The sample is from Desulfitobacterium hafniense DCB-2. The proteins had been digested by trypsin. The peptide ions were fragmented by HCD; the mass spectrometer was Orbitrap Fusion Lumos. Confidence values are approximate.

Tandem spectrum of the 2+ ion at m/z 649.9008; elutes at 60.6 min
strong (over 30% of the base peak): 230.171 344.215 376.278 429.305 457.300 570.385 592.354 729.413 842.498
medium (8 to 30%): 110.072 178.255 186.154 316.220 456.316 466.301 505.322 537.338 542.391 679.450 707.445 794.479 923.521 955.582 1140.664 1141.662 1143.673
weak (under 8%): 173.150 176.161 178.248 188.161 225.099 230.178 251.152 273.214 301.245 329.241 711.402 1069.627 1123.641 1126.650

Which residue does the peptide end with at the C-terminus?
K = lysine.

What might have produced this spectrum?
[TMT6plex]-NILHSEK[TMT6plex]
Conf.: 99%

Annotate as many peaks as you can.
344.215 = b1; 230.171 = whole tag; 457.300 = b2; 592.354 = y3; 570.385 = b3; 729.413 = y4; 429.305 = a2; 376.278 = y1; 842.498 = y5; 707.445 = b4; 316.220 = a1; 110.072 = immonium H; 505.322 = y2; 679.450 = a4; 794.479 = b5; 955.582 = y6; 542.391 = a3; 923.521 = b6; 711.402 = y4-H2O; 251.152 = internal LH; 225.099 = internal HS

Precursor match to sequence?
Calculated m/z 649.8953 implies an error of +8.5 ppm.

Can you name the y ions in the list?
y1, y2, y3, y4, y5 and y6.

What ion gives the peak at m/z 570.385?
The ion at m/z 570.385 is b3, corresponding to the first 3 residues (NIL), charge 1+.

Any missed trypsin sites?
None.